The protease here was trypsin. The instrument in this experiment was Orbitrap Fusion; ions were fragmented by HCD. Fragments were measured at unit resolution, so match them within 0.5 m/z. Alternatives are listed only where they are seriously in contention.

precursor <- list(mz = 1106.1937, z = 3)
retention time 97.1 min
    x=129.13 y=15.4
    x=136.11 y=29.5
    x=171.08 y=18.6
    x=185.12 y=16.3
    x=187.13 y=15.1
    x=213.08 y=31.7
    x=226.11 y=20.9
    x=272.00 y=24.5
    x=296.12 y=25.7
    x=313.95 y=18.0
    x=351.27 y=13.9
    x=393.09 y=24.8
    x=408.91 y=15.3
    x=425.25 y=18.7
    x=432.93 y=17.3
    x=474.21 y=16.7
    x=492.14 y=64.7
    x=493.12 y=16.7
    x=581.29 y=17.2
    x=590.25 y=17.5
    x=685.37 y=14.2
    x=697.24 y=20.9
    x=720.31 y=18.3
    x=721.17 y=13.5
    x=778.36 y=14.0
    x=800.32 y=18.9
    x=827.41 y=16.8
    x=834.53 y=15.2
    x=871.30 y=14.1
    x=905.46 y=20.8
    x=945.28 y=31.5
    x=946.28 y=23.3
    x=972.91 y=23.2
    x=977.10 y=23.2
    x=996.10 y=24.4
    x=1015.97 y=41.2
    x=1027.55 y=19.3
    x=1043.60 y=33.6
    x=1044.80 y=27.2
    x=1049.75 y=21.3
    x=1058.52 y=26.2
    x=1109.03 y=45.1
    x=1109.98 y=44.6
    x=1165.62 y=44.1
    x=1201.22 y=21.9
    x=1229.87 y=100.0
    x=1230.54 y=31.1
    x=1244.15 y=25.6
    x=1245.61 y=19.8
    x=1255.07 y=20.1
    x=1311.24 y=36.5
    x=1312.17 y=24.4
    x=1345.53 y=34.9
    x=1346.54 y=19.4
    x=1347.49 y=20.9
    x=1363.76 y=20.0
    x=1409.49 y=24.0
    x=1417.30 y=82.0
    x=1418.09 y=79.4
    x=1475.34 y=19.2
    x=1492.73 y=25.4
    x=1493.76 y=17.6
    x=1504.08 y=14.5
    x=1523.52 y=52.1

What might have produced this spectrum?
#1 IGTPDPDYGALYEGRNPGFYVEANPMPTFK	0.99

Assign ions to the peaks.
129.13 y(1)-H2O | 136.11 immonium Y | 171.08 b(2) | 272.00 b(3) | 351.27 b(4)-H2O | 474.21 y(4)-H2O | 492.14 y(4) | 493.12 y(4) isotope | 581.29 b(6) | 720.31 y(6) | 834.53 y(7) | 905.46 y(8) | 945.28 y(25)(3+) | 1015.97 y(27)(3+) | 1027.55 y(18)(2+) | 1049.75 y(28)(3+) | 1109.03 y(19)(2+) | 1165.62 y(20)(2+) | 1201.22 y(21)(2+) | 1229.87 y(22)(2+) | 1245.61 b(12)-H2O | 1311.24 y(23)(2+) | 1347.49 b(25)(2+) | 1417.30 y(25)(2+) | 1523.52 y(27)(2+)

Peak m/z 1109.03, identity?
It is y(19)(2+) at m/z 1109.03: the last 19 residues (YEGRNPGFYVEANPMPTFK), charge 2+.